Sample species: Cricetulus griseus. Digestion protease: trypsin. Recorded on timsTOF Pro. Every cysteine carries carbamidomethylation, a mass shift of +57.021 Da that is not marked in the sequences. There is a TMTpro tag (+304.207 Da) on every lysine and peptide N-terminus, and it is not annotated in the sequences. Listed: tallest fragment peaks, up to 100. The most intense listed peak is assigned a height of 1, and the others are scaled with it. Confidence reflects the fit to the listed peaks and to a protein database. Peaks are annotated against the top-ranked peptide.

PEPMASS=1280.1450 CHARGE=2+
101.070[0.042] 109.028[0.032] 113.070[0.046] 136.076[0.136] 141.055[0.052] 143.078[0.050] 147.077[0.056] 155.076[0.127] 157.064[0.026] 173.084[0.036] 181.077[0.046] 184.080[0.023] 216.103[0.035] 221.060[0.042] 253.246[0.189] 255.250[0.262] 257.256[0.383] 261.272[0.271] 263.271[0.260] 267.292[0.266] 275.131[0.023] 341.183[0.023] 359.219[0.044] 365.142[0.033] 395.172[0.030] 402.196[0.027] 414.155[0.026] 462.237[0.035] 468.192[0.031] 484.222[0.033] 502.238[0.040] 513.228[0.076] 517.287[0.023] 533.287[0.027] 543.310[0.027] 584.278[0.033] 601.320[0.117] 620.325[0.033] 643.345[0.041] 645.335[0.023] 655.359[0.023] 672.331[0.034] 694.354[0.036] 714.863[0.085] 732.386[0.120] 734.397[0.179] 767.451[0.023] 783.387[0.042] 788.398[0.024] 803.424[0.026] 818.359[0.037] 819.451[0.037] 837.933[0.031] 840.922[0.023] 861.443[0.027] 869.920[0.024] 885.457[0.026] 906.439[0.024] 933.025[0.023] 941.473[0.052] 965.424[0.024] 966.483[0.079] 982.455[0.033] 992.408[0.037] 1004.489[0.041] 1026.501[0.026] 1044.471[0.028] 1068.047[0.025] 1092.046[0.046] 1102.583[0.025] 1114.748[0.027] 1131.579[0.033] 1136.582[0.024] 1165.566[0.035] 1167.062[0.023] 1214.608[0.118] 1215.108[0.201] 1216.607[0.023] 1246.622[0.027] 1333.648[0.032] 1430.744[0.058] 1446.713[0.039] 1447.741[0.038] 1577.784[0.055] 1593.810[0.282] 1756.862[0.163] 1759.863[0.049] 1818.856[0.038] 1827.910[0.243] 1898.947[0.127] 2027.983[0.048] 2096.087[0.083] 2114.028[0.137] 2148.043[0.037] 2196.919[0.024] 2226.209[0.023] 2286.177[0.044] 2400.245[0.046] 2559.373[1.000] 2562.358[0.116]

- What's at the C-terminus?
  That is leucine or isoleucine (L/I).

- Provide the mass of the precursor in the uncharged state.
  Take the m/z, subtract 1.00728, multiply what remains by 2, and you get 2558.275 Da.

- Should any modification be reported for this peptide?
  The answer is no.

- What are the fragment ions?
  immonium Q (101.070); immonium Y (136.076); int. SSQV (402.196); int. PSNVD (513.228); y5 (533.287); y6-H2O (643.345); y7 (732.386); b4 (734.397); y8 (803.424); y9 (966.483); b8 (1131.579); b9 (1246.622); b10 (1333.648); b11 (1446.713); b12 (1593.810); b13 (1756.862); b14 (1827.910); b15 (1898.947); b17 (2114.028)

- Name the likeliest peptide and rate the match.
  - SNLDPSNVDSLFYAAQSSQVL (prob. 99%)

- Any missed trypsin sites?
  No site was missed.

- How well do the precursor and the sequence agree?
  theoretical_mz=1280.1485; error=-2.8 ppm.

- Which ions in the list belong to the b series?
  b4, b8, b9, b10, b11, b12, b13, b14, b15 and b17.